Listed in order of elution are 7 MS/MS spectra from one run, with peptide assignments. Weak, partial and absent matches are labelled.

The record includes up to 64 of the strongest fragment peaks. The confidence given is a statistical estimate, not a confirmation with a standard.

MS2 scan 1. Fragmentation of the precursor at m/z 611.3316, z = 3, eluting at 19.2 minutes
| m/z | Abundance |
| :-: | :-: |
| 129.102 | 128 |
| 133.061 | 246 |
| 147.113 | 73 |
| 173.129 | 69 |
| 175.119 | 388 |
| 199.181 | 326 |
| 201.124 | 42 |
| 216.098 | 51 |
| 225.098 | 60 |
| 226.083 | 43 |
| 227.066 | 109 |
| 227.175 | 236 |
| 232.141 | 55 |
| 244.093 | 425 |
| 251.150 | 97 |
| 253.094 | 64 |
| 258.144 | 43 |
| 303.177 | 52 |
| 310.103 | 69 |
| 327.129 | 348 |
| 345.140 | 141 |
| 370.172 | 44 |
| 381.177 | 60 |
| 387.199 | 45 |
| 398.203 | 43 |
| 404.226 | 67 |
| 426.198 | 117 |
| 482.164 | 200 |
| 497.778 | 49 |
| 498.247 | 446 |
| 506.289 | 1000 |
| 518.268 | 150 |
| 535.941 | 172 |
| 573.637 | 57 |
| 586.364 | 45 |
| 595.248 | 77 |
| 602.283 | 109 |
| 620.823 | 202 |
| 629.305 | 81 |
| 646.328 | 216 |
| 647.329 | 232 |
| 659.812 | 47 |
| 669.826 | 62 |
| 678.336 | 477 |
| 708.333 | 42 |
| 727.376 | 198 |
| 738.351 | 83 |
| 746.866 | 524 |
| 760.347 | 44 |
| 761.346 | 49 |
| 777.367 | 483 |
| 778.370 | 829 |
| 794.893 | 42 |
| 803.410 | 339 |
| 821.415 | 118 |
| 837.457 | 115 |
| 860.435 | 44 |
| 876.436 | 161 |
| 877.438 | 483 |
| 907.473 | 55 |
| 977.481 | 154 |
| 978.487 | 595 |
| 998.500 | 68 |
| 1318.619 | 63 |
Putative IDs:
1. LLIHDNDKRPSGVPDR	75%
Assignments: 175.119 [y1] | 387.199 [y3] | 727.376 [y7] | 506.289 [y9^2+] | 620.823 [y11^2+] | 678.336 [y12^2+] | 746.866 [y13^2+] | 498.247 [y13^3+] | 803.410 [y14^2+] | 535.941 [y14^3+] | 573.637 [y15^3+] | 227.175 [b2] | 821.415 [b7] | 370.172 [y3-NH3] | 497.778 [y9-NH3^2+] | 669.826 [y12-NH3^2+] | 738.351 [y13-NH3^2+] | 794.893 [y14-NH3^2+] | 199.181 [a2] | 482.164 [internal HDND]

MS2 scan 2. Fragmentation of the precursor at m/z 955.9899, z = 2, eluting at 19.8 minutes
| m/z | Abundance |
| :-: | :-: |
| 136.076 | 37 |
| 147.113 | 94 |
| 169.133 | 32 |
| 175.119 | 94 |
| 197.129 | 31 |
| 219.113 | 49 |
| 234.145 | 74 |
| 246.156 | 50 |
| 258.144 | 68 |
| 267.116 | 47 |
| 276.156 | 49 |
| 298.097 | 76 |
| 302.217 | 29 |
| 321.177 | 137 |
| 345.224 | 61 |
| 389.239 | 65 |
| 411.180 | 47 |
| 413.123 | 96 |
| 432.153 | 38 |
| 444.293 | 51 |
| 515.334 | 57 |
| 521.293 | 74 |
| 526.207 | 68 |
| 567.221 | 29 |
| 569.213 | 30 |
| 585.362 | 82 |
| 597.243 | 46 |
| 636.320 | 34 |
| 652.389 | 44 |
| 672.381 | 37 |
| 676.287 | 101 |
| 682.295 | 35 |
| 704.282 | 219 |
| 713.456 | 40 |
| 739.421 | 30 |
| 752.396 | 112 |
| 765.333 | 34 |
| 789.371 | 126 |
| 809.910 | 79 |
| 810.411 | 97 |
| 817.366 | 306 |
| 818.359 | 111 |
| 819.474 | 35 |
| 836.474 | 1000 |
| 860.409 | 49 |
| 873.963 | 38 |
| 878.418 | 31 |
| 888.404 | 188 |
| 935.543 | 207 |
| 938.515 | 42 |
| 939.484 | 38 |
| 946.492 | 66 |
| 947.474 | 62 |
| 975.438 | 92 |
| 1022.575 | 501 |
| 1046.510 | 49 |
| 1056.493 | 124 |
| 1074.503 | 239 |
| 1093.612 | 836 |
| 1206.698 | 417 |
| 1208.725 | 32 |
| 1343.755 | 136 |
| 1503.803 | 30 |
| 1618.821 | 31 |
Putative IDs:
1. YKDC[Carbamidomethyl]HLASVPSHAVVAR picked at isotope +1	99%
Modifications: carbamidomethylation on C4
Elemental formula: C83H132N26O24S
Assignments: 175.119 [y1] | 246.156 [y2] | 345.224 [y3] | 444.293 [y4] | 515.334 [y5] | 652.389 [y6] | 739.421 [y7] | 836.474 [y8] | 935.543 [y9] | 1022.575 [y10] | 1093.612 [y11] | 1206.698 [y12] | 1343.755 [y13] | 672.381 [y13^2+] | 752.396 [y14^2+] | 1618.821 [y15] | 809.910 [y15^2+] | 873.963 [y16^2+] | 567.221 [b4] | 704.282 [b5] | 817.366 [b6] | 888.404 [b7] | 975.438 [b8] | 1074.503 [b9] | 1056.493 [b9-H2O] | 676.287 [a5] | 789.371 [a6] | 860.409 [a7] | 1046.510 [a9] | 946.492 [p-H2O^2+] | 169.133 [internal VP-CO] | 197.129 [internal VP] | 258.144 [internal ASV] | 298.097 [internal C[Carbamidomethyl]H] | 411.180 [internal C[Carbamidomethyl]HL] | 413.123 [internal DC[Carbamidomethyl]H] | 526.207 [internal DC[Carbamidomethyl]HL] | 136.076 [immonium Y] | 810.411 [y15^2+ isotope]

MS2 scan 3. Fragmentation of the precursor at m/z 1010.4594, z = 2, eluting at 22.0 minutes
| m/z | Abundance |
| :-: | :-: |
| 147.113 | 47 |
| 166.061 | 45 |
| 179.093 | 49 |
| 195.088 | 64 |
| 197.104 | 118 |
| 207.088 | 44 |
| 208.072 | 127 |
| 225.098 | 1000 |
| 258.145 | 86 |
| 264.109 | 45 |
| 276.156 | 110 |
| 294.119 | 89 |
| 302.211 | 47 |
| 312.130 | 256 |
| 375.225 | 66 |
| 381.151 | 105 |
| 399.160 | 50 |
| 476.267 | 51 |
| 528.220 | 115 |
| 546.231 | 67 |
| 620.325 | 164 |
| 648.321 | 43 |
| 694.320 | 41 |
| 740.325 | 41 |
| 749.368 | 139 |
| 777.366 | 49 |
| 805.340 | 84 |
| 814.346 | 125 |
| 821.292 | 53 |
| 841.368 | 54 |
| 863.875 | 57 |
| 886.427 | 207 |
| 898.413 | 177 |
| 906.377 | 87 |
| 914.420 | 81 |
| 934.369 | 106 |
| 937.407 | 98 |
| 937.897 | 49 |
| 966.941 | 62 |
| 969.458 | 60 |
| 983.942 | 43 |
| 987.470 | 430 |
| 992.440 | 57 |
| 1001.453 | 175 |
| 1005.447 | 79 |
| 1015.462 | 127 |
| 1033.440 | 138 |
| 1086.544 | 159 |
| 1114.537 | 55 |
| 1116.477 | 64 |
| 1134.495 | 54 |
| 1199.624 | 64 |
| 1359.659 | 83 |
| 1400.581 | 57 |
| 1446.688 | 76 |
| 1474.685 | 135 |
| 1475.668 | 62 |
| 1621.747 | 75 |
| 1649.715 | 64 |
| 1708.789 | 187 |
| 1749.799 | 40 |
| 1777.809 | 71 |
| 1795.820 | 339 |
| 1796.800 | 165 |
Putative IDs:
1. SHSSFS[Formyl]C[Carbamidomethyl]LVTHEGSTVEK	90%
Modifications: formylation on S6 and carbamidomethylation on C7
Elemental formula: C84H130N24O32S
Precursor mass error: +1.9 ppm
Assignments: 147.113 [y1] | 276.156 [y2] | 375.225 [y3] | 476.267 [y4] | 620.325 [y6] | 749.368 [y7] | 886.427 [y8] | 987.470 [y9] | 1086.544 [y10] | 1199.624 [y11] | 1359.659 [y12] | 1474.685 [y13] | 1621.747 [y14] | 1708.789 [y15] | 1795.820 [y16] | 898.413 [y16^2+] | 966.941 [y17^2+] | 225.098 [b2] | 312.130 [b3] | 399.160 [b4] | 546.231 [b5] | 821.292 [b7] | 934.369 [b8] | 1033.440 [b9] | 1134.495 [b10] | 1400.581 [b12] | 937.407 [b17^2+] | 258.145 [y2-H2O] | 969.458 [y9-H2O] | 1777.809 [y16-H2O] | 207.088 [b2-H2O] | 294.119 [b3-H2O] | 381.151 [b4-H2O] | 528.220 [b5-H2O] | 1116.477 [b10-H2O] | 814.346 [b15-H2O^2+] | 863.875 [b16-H2O^2+] | 197.104 [a2] | 906.377 [a8] | 1005.447 [a9] | 1001.453 [p-H2O^2+]

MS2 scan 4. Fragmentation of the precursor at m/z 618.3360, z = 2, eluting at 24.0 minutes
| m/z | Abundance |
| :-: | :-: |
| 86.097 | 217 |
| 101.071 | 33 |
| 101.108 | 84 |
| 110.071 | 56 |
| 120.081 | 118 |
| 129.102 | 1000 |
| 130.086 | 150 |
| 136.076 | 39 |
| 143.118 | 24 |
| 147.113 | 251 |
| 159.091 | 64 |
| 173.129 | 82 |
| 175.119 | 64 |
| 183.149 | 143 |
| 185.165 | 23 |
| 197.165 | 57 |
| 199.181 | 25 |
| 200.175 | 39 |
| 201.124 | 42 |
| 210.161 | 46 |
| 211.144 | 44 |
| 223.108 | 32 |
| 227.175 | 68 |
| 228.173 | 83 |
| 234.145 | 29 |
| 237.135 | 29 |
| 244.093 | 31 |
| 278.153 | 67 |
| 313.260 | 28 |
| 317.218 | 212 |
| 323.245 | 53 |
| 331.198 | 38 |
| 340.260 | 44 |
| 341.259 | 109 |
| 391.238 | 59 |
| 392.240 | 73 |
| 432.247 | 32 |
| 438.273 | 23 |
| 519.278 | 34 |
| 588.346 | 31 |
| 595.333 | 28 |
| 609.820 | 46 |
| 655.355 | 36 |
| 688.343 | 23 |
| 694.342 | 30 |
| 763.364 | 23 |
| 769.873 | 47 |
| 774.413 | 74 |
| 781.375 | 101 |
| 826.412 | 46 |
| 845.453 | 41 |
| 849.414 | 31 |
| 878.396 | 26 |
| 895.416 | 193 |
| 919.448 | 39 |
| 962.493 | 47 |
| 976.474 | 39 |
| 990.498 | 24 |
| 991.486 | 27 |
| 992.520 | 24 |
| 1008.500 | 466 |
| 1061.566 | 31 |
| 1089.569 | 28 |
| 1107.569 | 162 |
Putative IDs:
1. KVLNSFS[Formyl]DGLK	40%
2. KVLNS[Formyl]FSDGLK	35%
Assignments (best match): 147.113 [y1] | 317.218 [y3] | 432.247 [y4] | 694.342 [y6] | 781.375 [y7] | 895.416 [y8] | 1008.500 [y9] | 1107.569 [y10] | 228.173 [b2] | 341.259 [b3] | 919.448 [b8] | 976.474 [b9] | 1089.569 [b10] | 129.102 [y1-H2O] | 130.086 [y1-NH3] | 763.364 [y7-H2O] | 878.396 [y8-NH3] | 990.498 [y9-H2O] | 210.161 [b2-H2O] | 211.144 [b2-NH3] | 323.245 [b3-H2O] | 438.273 [b4-NH3] | 101.108 [a1] | 200.175 [a2] | 313.260 [a3] | 1061.566 [a10] | 609.820 [p-NH3^2+] | 86.097 [immonium L/I] | 120.081 [immonium F]

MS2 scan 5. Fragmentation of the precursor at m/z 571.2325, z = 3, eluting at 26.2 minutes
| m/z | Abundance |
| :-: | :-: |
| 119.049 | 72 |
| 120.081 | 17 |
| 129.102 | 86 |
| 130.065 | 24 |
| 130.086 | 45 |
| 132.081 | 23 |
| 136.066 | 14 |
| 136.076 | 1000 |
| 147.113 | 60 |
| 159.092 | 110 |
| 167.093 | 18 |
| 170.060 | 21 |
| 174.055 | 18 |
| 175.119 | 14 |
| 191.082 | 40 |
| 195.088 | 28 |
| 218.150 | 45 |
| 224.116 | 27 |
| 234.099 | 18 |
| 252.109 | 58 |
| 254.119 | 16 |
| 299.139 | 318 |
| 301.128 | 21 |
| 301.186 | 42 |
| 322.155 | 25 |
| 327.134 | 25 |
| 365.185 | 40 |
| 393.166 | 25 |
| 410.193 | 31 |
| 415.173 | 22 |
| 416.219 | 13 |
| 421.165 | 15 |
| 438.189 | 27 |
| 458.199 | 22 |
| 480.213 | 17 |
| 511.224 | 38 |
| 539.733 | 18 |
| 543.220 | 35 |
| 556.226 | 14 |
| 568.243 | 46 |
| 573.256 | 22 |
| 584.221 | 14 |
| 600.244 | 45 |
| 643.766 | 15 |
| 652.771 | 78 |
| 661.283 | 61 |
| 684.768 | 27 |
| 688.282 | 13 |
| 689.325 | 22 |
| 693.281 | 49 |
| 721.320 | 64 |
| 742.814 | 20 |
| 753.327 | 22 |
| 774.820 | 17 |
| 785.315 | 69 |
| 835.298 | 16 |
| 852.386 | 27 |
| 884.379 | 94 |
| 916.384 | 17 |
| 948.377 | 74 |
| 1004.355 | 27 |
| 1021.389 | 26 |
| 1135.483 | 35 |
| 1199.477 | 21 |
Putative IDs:
1. YYWGGHYSW[Dioxidation]DM[Oxidation]AK	85%
Modifications: dioxidation on W9 and oxidation on M11
Elemental formula: C80H98N18O23S
Precursor mass error: -0.9 ppm
Assignments: 147.113 [y1] | 218.150 [y2] | 365.185 [y3] | 480.213 [y4] | 785.315 [y6] | 948.377 [y7] | 543.220 [y8^2+] | 1199.477 [y10] | 600.244 [y10^2+] | 693.281 [y11^2+] | 774.820 [y12^2+] | 327.134 [b2] | 129.102 [y1-H2O] | 130.086 [y1-NH3] | 301.186 [y3-CH4SO] | 721.320 [y6-CH4SO] | 884.379 [y7-CH4SO] | 511.224 [y8-CH4SO^2+] | 1135.483 [y10-CH4SO] | 568.243 [y10-CH4SO^2+] | 661.283 [y11-CH4SO^2+] | 684.768 [y11-NH3^2+] | 742.814 [y12-CH4SO^2+] | 299.139 [a2] | 167.093 [internal GH-CO] | 195.088 [internal GH] | 252.109 [internal GGH] | 301.128 [internal HY] | 415.173 [internal GGHY] | 438.189 [internal WGGH] | 136.076 [immonium Y] | 159.092 [immonium W]

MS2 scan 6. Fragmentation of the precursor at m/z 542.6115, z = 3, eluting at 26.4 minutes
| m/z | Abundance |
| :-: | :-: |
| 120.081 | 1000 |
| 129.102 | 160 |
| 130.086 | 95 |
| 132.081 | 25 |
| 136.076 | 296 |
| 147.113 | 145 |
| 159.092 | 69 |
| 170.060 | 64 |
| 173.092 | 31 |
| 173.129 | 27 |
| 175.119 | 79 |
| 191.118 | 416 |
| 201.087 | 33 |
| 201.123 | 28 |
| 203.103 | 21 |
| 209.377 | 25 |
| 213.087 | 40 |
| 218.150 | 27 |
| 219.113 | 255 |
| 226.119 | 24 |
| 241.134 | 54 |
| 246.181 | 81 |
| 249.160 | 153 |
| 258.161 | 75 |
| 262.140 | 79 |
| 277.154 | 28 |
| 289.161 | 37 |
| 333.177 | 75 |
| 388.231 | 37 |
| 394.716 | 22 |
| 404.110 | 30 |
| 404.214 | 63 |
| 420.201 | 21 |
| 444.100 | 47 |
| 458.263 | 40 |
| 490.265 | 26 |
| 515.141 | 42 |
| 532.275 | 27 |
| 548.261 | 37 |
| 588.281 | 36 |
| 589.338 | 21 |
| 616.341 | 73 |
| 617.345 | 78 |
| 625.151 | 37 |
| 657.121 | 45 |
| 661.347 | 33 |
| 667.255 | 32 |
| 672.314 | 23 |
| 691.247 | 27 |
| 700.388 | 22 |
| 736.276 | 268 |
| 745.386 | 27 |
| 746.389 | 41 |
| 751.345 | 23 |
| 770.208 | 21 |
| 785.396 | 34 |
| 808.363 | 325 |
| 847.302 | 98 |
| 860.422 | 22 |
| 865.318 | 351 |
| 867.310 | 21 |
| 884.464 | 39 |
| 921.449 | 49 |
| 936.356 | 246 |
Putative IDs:
1. WVVTAAHC[Carbamidomethyl]IEPDVK picked at isotope +1	80%
Assignments: 147.113 [y1] | 246.181 [y2] | 458.263 [y4] | 700.388 [y6] | 860.422 [y7] | 129.102 [y1-H2O] | 130.086 [y1-NH3] | 258.161 [a2] | 159.092 [immonium W]

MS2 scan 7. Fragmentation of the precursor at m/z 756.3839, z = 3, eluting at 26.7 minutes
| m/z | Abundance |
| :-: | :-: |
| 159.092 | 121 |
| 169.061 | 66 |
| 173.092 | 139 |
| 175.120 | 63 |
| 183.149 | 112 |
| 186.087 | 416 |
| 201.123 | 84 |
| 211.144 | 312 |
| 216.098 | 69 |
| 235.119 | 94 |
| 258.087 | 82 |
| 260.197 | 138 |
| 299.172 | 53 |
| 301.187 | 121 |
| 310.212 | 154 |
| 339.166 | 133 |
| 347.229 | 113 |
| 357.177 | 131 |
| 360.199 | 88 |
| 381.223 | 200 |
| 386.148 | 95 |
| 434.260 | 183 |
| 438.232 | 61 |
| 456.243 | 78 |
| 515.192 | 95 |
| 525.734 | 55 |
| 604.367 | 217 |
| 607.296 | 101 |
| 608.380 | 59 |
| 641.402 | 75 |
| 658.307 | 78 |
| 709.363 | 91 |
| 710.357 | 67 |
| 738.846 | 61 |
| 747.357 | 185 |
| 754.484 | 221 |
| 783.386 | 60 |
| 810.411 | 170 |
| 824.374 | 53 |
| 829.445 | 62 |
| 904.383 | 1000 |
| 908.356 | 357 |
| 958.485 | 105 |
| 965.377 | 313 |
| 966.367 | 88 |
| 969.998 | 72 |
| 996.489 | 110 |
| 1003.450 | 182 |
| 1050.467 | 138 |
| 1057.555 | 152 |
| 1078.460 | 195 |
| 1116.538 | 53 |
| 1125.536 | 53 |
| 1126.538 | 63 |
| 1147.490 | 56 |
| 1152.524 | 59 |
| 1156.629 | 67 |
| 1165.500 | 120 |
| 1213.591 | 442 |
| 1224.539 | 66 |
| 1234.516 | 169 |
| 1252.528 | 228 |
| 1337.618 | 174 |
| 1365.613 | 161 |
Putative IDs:
1. KAATVLGIPC[Carbamidomethyl]Q[Deamidated]EWTAQEPHK picked at isotope +2	80%
2. KAATVLGIPC[Carbamidomethyl]QEWTAQEPHK picked at isotope +3	5%
Assignments (best match): 381.223 [y3] | 709.363 [y6] | 810.411 [y7] | 996.489 [y8] | 1125.536 [y9] | 641.402 [b7] | 754.484 [b8] | 159.092 [immonium W] | 1126.538 [y9 isotope]

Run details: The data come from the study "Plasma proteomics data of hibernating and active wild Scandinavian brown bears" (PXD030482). Source species: Ursus arctos arctos. Sample details: material: blood plasma (EDTA); extract: 50K MWCO filter permeate. Cleaved with trypsin. For these measurements the instrument was Q Exactive HF and fragmentation was done by HCD.